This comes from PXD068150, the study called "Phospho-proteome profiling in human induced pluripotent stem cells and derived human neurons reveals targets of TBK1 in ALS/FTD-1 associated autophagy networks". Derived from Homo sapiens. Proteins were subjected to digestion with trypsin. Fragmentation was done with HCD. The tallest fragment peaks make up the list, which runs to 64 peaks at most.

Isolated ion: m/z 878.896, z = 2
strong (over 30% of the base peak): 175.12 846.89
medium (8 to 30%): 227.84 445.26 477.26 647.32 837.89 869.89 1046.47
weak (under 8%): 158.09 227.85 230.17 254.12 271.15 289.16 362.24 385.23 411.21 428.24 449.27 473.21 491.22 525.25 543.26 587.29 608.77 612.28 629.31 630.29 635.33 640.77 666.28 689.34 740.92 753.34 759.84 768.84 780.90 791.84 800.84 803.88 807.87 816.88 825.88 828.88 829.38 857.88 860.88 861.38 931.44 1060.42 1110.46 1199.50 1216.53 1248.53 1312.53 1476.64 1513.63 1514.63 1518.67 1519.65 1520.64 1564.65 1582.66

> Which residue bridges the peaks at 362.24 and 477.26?
The match is aspartate (D): gap 115.02, residue mass 115.03.

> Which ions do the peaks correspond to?
mz,ion
175.12,y1 +R
445.26,y3 +NR
647.32,y5 +SD
640.77,y10(2+)
362.24,b1 +(tmtpro)-G
477.26,b2 +D
753.34,b4 +M(ox)E
1110.46,b7 +QND
1312.53,b9 +SD
1582.66,b11 +NR
791.84,b11(2+)
158.09,y1-NH3
428.24,y3-NH3
543.26,y4-NH3
629.31,y5-H2O
630.29,y5-NH3
1216.53,y10-CH4SO
608.77,y10-CH4SO(2+)
689.34,b4-CH4SO
931.44,b6-CH4SO
1046.47,b7-CH4SO
1248.53,b9-CH4SO
1518.67,b11-CH4SO
1564.65,b11-H2O
449.27,a2
846.89,prec-CH4SO(2+)
869.89,prec-H2O(2+)
473.21,internal SDNR

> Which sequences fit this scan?
(tmtpro)-GDM(ox)EQNDSDNRR
Estimated confidence: 99%